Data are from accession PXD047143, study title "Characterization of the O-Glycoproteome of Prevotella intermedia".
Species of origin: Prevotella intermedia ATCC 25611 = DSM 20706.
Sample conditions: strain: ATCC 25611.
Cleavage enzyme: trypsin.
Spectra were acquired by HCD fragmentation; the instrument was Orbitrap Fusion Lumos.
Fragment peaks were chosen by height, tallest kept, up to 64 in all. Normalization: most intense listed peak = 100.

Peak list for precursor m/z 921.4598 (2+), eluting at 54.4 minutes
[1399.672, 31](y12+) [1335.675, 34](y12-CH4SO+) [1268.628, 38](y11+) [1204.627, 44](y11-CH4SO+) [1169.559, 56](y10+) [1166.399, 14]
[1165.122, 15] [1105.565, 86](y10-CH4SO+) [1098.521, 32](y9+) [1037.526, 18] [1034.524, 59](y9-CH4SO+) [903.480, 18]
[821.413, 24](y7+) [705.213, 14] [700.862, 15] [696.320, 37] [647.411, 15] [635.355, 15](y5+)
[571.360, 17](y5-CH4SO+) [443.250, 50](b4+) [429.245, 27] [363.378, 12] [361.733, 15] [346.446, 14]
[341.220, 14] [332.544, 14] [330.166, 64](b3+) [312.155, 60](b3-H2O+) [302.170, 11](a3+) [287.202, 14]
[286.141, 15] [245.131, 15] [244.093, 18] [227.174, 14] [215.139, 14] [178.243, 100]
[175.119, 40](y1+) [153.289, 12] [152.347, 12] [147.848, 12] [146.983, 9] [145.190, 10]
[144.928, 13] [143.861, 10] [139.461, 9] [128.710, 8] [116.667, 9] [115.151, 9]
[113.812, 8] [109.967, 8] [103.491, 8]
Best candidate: DTILMVANYADTIVM(+15.99)R
Estimated probability: 99%
Alternative assignments: -
Formula: C79H132N20O26S2
Theoretical neutral mass: 1840.9063 Da
Precursor error: -0.7 ppm
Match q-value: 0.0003
From protein: Aspartate carbamoyltransferase (pyrB, A0A2A6ECV3)
Neutral mass: 1840.905 Da
Order not shown by the fragments: D1-I3, N8-Y9, A10-D11, T12-M15